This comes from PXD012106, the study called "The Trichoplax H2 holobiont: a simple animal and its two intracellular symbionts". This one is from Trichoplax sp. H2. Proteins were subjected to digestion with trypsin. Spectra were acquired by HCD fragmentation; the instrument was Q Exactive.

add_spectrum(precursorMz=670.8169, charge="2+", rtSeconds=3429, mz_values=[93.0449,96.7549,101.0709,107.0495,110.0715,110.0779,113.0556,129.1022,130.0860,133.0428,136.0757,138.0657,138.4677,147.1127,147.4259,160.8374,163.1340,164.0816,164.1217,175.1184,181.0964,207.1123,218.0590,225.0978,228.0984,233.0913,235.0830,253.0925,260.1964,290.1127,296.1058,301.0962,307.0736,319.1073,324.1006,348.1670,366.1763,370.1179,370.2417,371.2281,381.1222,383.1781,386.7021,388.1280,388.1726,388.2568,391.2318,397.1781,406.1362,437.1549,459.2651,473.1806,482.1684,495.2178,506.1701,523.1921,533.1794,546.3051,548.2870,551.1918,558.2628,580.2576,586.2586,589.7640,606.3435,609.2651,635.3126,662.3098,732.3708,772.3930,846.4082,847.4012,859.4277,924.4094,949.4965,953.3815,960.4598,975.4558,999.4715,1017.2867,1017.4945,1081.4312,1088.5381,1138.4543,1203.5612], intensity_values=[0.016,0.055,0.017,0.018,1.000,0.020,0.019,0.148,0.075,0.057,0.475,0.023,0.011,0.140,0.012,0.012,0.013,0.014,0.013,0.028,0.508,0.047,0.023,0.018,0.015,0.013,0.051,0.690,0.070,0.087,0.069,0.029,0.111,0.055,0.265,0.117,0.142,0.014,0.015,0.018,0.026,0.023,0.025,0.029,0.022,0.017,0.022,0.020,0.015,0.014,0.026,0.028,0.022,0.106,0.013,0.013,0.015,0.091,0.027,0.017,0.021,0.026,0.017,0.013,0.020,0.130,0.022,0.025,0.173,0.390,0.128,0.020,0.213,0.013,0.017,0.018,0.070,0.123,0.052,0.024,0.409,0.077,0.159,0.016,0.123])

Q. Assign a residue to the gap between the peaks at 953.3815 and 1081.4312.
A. Difference 128.0497, in line with glutamine (Q) (residue mass 128.0586).

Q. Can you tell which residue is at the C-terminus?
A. Lysine [K].

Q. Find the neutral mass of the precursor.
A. First m/z − 1.00728, then × 2: 1339.619 Da.

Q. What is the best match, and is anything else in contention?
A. HDIENPSC[Carbamidomethyl]QIK
Confidence: 0.99

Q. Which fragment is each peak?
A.
101.0709,immonium Q
110.0715,immonium H
129.1022,y(1)-18
130.0860,y(1)-17
133.0428,immonium C(cam)
147.1127,y(1)
225.0978,a(2)
235.0830,b(2)-18
253.0925,b(2)
260.1964,y(2)
348.1670,b(3)-18
366.1763,b(3)
370.2417,y(3)-18
371.2281,y(3)-17
388.1726,b(7)-18^2+
388.2568,y(3)
397.1781,b(7)^2+
473.1806,internal PSC[Carbamidomethyl]Q
495.2178,b(4)
548.2870,y(4)
609.2651,b(5)
635.3126,y(5)
662.3098,prec-17^2+
732.3708,y(6)
846.4082,y(7)
953.3815,b(8)
975.4558,y(8)
1081.4312,b(9)
1088.5381,y(9)
1203.5612,y(10)
Apparently also in the isolation window: YC[Carbamidomethyl]GTSPESGNIR (2+, m/z 670.80): y(1) 175.1184, b(2) 324.1006, b(3) 381.1222, y(4) 459.2651, b(4) 482.1684, y(7) 772.3930, y(8) 859.4277, y(10) 1017.4945